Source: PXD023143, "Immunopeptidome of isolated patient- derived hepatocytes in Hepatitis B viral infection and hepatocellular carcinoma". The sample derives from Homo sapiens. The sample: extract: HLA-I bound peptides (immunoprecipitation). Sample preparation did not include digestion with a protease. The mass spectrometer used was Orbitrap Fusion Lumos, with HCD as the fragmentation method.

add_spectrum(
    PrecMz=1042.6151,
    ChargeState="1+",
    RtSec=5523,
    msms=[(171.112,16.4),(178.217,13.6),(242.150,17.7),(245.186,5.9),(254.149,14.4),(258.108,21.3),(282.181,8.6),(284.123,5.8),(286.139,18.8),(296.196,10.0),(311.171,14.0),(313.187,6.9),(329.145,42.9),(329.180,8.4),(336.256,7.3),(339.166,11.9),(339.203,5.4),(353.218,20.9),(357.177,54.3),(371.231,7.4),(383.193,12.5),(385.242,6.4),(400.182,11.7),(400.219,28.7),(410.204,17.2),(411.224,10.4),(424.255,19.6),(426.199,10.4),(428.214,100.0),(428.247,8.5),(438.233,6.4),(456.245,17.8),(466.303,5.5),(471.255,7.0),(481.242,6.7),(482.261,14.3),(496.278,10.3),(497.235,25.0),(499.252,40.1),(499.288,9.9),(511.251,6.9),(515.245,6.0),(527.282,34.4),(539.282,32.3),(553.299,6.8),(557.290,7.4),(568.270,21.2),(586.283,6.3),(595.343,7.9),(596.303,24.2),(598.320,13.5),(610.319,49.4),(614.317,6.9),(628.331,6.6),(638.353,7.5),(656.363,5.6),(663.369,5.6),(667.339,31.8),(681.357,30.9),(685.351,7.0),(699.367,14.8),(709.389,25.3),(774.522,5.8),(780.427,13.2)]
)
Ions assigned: 171.112 -> b2, 242.150 -> b3, 245.186 -> y2, 258.108 -> AAD internal, 286.139 -> DAV internal, 329.145 -> AADA internal, 329.180 -> a4, 357.177 -> b4, 371.231 -> VASL internal, 385.242 -> ASLL internal, 400.219 -> a5, 410.204 -> b5-H2O, 428.214 -> b5, 499.288 -> a6, 527.282 -> b6, 598.320 -> b7, 667.339 -> b8-H2O, 685.351 -> b8, 780.427 -> b9-H2O
Proposed peptide: VAADAVASLLI (80%) / AADAVASLLIV (20%)
Observed mass: 1041.608 Da